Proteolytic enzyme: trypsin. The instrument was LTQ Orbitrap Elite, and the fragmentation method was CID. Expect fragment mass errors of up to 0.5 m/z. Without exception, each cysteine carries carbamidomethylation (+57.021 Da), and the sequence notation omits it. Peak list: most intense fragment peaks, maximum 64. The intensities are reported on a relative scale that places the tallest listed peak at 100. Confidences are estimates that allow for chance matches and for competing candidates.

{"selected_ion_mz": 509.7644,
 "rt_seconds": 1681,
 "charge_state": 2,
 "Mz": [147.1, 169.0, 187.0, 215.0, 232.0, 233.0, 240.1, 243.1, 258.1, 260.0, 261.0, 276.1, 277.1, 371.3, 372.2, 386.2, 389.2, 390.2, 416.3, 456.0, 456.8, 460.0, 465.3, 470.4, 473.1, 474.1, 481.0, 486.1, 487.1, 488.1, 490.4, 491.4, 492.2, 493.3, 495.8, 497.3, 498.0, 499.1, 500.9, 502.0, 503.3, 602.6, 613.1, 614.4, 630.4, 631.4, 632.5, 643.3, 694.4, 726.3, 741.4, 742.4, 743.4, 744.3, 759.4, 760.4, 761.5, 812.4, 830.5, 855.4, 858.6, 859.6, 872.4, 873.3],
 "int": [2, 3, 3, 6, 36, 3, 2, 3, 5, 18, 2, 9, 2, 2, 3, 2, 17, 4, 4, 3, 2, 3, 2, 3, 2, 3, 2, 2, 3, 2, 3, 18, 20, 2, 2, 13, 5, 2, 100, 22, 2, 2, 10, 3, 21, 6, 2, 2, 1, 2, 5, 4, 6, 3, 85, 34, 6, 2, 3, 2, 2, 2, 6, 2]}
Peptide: CVEQIIEK [0.99]
Mods: only the fixed ones
Chemical formula: C43H75N11O15S
Calculated monoisotopic mass: 1017.5165 Da
Backbone bonds with an ion: 5 of 7
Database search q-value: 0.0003
Precursor neutral mass: 1017.514 Da
Order not shown by the fragments: Q4-I6
Annotated peaks: 147.1: y1; 276.1: y2; 630.4: y5; 759.4: y6; 858.6: y7; 260.0: b2; 743.4: b6; 872.4: b7; 258.1: y2-H2O; 741.4: y6-H2O; 726.3: b6-NH3; 232.0: a2; 389.2: b3 or y3; 500.9: precursor-H2O^2+; 631.4: y5 isotope; 744.3: b6 isotope; 760.4: y6 isotope; 859.6: y7 isotope; 873.3: b7 isotope